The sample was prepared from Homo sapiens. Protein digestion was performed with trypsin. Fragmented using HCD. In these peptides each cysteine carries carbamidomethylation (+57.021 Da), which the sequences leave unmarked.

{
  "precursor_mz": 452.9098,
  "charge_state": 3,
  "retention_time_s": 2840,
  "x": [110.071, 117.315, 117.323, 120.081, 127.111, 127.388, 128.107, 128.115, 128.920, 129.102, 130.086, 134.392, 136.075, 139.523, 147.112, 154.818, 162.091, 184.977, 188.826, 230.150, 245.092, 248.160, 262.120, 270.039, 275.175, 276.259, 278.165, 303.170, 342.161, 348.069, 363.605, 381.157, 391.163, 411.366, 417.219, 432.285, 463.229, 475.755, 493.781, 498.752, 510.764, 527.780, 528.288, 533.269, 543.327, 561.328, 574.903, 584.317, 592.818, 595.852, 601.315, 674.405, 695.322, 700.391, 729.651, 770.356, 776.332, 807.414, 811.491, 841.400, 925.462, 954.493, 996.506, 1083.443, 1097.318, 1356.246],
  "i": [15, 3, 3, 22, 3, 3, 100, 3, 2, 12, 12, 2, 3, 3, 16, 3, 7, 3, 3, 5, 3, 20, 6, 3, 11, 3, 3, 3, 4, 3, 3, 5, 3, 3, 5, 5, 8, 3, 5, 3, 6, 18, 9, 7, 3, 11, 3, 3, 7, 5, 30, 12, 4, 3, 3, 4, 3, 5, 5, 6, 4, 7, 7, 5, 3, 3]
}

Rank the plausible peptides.
1. (ac)-LFNEHIEALTK (confidence 99%)

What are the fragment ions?
110.071 → imm H
120.081 → imm F
128.107 → a1
129.102 → y1-H2O
130.086 → y1-NH3
147.112 → y1
230.150 → y2-H2O
248.160 → y2
262.120 → internal FN
275.175 → a2
303.170 → b2
342.161 → b5^2+
391.163 → internal FNE
417.219 → b3
432.285 → y4
463.229 → b7^2+
498.752 → b8^2+
527.780 → y9^2+
561.328 → y5
601.315 → y10^2+
674.405 → y6